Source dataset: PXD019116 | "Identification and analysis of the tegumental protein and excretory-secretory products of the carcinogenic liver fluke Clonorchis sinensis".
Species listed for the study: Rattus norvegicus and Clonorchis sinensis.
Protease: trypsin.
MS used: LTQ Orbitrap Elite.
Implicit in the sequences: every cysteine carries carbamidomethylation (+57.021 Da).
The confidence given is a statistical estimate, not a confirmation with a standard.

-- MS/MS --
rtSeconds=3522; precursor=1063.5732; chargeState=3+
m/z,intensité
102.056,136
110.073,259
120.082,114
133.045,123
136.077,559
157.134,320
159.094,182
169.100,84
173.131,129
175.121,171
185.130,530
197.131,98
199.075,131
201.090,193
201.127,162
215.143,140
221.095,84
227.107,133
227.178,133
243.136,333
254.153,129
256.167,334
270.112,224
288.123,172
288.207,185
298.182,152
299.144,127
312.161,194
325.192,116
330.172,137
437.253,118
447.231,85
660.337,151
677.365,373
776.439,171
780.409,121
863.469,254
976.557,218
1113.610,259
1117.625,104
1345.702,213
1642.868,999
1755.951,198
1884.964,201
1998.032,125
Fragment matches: y_1+ (175.121) | y_2+ (288.207) | y_5+ (677.365) | y_6+ (776.439) | y_7+ (863.469) | y_8+ (976.557) | y_9+ (1113.610) | y_11+ (1345.702) | y_14+ (1642.868) | y_15+ (1755.951) | b_2+ (185.130) | b_3+ (256.167) | y_5-NH3+ (660.337) | a_2+ (157.134) | int VP (197.131) | int AE (201.090) | int GY (221.095) | int LI (227.178) | int IE (243.136) | int AES-H2O (270.112) | int AES (288.123) | int HISV (437.253) | Imm-E (102.056) | Imm-H (110.073) | Imm-Y (136.077)
First choice: ALAESLGGYESLIEIPSIMTHISVPYEIR [good, 90%]
Calculated mass: 3187.6475 Da
Precursor error: +15.8 ppm
Matched intensity: 71%
Bonds covered: 12 of 28
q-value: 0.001
From protein: Cystathionine gamma-lyase (CSKR_101598, A0A8T1M4K3)
Species: Clonorchis sinensis
Order taken from the database: A1-L2, E4-E14, P16-I18, M19-T20, P25-E27